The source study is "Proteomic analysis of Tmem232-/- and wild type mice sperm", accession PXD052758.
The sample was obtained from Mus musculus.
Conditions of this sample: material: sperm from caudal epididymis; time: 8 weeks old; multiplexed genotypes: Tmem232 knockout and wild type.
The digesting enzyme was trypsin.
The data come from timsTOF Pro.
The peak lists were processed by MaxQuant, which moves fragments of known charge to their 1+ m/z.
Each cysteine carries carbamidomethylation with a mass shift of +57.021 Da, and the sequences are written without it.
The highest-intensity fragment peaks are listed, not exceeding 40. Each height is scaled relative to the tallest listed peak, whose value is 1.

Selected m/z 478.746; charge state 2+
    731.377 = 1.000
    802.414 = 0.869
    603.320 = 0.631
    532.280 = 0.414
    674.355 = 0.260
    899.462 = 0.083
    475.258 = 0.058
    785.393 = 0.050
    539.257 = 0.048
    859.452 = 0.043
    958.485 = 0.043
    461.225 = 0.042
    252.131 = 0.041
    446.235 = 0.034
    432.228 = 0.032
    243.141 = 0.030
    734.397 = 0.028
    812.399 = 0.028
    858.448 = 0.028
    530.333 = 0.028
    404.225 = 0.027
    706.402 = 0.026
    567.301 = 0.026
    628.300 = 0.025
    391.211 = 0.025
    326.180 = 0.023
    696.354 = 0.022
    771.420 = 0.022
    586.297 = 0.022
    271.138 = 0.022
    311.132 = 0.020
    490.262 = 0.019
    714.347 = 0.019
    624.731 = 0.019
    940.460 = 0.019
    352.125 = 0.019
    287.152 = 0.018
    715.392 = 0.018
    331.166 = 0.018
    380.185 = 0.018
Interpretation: GPAGAAGATGAR [0.99]
Modified residues: none | Elemental formula: C38H65N15O14 | Intensity explained: 82% | Backbone bonds with an ion: 8 of 11 | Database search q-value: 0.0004 | Taxon: Mus musculus | Neutral mass: 955.477 Da | Peptide ends: one end was not made by the enzyme | Stretches of unproven order: T9-R12
Fragment matches:
mz,ion
731.377,y(9)
802.414,y(10)
603.320,y(7)
532.280,y(6)
674.355,y(8)
899.462,y(11)
475.258,y(5)
785.393,y(10)-NH3
404.225,y(4)
586.297,y(7)-NH3
271.138,int AGAA
714.347,y(9)-NH3